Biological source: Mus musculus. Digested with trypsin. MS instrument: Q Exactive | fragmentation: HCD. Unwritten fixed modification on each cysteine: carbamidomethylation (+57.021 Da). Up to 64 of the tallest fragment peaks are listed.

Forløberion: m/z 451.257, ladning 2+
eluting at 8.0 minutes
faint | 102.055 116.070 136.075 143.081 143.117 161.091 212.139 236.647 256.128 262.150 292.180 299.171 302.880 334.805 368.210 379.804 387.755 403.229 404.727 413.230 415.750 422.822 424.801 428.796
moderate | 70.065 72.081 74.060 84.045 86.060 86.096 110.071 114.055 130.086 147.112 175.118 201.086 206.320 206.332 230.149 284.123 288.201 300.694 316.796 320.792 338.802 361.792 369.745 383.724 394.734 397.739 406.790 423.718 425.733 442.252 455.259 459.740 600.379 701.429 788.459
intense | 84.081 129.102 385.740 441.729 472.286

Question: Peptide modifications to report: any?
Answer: Yes, it carries acetylation on the N-terminus.

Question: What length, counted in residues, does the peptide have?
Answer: 8 amino acid residues.

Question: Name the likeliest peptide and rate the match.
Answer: [Acetyl]-ASTKPLSR (confidence 99%)

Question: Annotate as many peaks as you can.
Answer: 175.118 y1, 262.150 y2, 472.286 y4, 236.647 y4^2, 600.379 y5, 300.694 y5^2, 701.429 y6, 788.459 y7, 394.734 y7^2, 114.055 b1, 201.086 b2, 455.259 y4-NH3, 292.180 y5-NH3^2, 284.123 b3-H2O, 86.060 a1, 442.252 prec-H2O^2, 70.065 Imm-P, 74.060 Imm-T, 84.081 Imm-K-NH3, 86.096 Imm-L/I